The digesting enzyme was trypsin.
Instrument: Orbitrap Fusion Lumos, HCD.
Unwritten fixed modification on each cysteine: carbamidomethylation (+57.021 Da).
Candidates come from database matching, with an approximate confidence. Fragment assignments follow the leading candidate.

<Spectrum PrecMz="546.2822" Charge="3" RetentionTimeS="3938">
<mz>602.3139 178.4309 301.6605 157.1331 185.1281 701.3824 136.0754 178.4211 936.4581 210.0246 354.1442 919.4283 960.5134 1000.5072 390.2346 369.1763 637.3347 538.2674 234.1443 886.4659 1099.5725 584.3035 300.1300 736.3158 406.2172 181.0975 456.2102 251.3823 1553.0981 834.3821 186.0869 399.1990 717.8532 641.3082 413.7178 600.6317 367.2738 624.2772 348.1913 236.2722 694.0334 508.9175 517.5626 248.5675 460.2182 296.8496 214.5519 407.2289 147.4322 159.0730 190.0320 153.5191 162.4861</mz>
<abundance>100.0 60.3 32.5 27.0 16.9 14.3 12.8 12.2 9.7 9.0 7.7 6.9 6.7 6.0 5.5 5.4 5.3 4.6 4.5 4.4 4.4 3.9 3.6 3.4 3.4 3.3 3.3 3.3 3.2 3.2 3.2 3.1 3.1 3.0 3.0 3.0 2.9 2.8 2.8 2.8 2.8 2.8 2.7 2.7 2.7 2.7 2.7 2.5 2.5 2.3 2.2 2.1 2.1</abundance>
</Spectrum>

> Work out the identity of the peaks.
- 136.08: imm Y
- 157.13: a2
- 185.13: b2
- 186.09: internal-GQ
- 234.14: y2
- 300.13: internal-NGQ
- 301.66: y6^2
- 348.19: b3
- 354.14: internal-YW(kyn)
- 369.18: internal-VPDG
- 390.23: y4
- 399.20: internal-VNGQ
- 406.22: y8-H2O^2
- 456.21: internal-PDGVS
- 538.27: b4
- 584.30: y6-H2O
- 602.31: y6
- 637.33: b5
- 701.38: y7
- 717.85: y13-H2O^2
- 886.47: y9
- 919.43: b8-NH3
- 936.46: b8
- 1000.51: y10
- 1099.57: y11

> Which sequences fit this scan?
ALYW(kyn)VNGQVPDGVSK, probability 0.90

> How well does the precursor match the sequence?
The error is -0.5 ppm, given a calculated m/z of 546.2825.

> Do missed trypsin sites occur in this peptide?
Zero missed sites.

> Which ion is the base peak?
The signal at m/z 602.3139 corresponds to y6, namely the last 6 residues (PDGVSK), charge 1+.

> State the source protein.
Apolipoprotein B-100 (APOB, P04114), residues 718 to 732.